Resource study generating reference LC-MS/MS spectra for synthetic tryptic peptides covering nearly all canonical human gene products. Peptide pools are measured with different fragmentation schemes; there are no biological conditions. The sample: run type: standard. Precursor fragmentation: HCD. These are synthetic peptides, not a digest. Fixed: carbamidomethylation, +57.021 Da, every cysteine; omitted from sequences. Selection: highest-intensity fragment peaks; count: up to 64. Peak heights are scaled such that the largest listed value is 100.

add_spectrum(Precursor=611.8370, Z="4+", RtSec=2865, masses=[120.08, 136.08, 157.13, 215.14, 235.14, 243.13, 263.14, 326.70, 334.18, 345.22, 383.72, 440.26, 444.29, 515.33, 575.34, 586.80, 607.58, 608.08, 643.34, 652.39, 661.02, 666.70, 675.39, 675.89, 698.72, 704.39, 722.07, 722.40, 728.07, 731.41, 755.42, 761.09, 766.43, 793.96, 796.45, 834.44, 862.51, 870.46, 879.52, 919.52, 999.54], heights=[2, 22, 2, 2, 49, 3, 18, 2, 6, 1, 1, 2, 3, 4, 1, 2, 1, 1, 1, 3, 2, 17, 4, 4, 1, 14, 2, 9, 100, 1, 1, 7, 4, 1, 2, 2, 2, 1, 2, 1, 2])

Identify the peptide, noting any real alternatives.
* YVAICNPLRYTTILNHAVIGR | 99%

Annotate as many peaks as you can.
* 136.08 = Imm-Y
* 215.14 = int. TI
* 235.14 = a2+
* 263.14 = b2+
* 326.70 = y6++
* 334.18 = b3+
* 345.22 = y3+
* 383.72 = y7++
* 440.26 = y8++
* 444.29 = y4+
* 515.33 = y5+
* 575.34 = y15+++
* 607.58 = p-NH3++++
* 652.39 = y6+
* 666.70 = y17+++
* 704.39 = y18+++
* 728.07 = y19+++
* 761.09 = y20+++
* 766.43 = y7+
* 862.51 = y15++
* 879.52 = y8+
* 999.54 = y17++

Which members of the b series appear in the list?
b2 and b3.